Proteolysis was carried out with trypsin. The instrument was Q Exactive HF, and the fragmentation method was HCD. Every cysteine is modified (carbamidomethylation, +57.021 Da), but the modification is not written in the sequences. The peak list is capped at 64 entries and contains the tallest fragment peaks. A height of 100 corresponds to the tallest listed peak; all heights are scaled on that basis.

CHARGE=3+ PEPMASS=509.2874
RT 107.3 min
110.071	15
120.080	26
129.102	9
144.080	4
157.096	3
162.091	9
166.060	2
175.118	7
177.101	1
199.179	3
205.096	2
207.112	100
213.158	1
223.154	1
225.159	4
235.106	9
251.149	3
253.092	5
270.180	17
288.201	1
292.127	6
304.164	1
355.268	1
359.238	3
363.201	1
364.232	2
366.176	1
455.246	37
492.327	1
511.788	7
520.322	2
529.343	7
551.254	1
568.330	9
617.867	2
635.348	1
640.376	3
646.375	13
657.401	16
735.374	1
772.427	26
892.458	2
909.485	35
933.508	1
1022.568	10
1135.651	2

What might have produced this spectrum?
SFGVLIHDQGIALR
Certainty: 99%

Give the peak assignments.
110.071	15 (Imm-H)
120.080	26 (Imm-F)
129.102	9 (int(GV-CO))
144.080	4 (unassigned)
157.096	3 (int(GV))
162.091	9 (unassigned)
166.060	2 (unassigned)
175.118	7 (y1)
177.101	1 (int(FG-CO))
199.179	3 (unassigned)
205.096	2 (int(FG))
207.112	100 (a2)
213.158	1 (int(VL))
223.154	1 (int(IH-CO))
225.159	4 (unassigned)
235.106	9 (b2)
251.149	3 (int(IH))
253.092	5 (int(HD))
270.180	17 (int(GVL))
288.201	1 (y2)
292.127	6 (b3)
304.164	1 (int(FGV))
355.268	1 (unassigned)
359.238	3 (y3)
363.201	1 (unassigned)
364.232	2 (int(LIH))
366.176	1 (int(IHD))
455.246	37 (y8++)
492.327	1 (unassigned)
511.788	7 (y9++)
520.322	2 (unassigned)
529.343	7 (y5)
551.254	1 (unassigned)
568.330	9 (y10++)
617.867	2 (y11++)
635.348	1 (unassigned)
640.376	3 (y6-NH3)
646.375	13 (y12++)
657.401	16 (y6)
735.374	1 (unassigned)
772.427	26 (y7)
892.458	2 (y8-NH3)
909.485	35 (y8)
933.508	1 (unassigned)
1022.568	10 (y9)
1135.651	2 (y10)